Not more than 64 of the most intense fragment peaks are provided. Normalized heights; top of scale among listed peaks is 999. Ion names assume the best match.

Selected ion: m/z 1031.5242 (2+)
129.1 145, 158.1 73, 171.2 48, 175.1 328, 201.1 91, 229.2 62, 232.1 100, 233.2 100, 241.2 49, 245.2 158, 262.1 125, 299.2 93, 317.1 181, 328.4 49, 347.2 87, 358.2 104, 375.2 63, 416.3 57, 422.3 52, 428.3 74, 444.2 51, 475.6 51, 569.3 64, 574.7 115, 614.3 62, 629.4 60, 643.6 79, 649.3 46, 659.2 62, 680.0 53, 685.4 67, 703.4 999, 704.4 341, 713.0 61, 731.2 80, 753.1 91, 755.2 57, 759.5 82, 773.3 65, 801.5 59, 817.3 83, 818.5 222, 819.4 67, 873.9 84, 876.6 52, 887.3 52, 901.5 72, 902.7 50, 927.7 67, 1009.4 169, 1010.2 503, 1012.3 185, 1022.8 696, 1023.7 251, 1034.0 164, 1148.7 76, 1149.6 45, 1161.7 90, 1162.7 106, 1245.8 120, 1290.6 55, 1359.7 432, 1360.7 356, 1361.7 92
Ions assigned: y1-NH3 158.1, b2-H2O 171.2, y1 175.1, y2-NH3 245.2, y2 262.1, b3-H2O 299.2, b3 317.1, y3-NH3 358.2, y3 375.2, y7-H2O 685.4, y7 703.4, y7 isotope 704.4, b7-NH3 755.2, b14 2+ 759.5, y8-NH3 801.5, y15 2+ 817.3, y8 818.5, y8 isotope 819.4, y16 2+ 873.9, b8 901.5, precursor-H2O 2+ 1022.8, y11 1161.7, y12 1290.6, b12 1359.7, b12 isotope 1360.7
Candidate sequences:
1. STQLGREETLEDTGAVLSR - near certain, 99%
Chemical formula: C84H144N26O34 | Mass error: +0.0 ppm | Taxon: Mycolicibacterium smegmatis | Order taken from the database: S1-Q3, G5-E7, T9-E11, T13-G14, A15-V16

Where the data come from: organism=Mycolicibacterium smegmatis. Sample details: material: whole cells; medium: Middlebrook 7H9; time: mid-exponential phase (OD600 0.8); genotype: wild type. Digestion protease: trypsin. Instrument used: Orbitrap Fusion. MS2 resolution: low (0.5 m/z tolerance).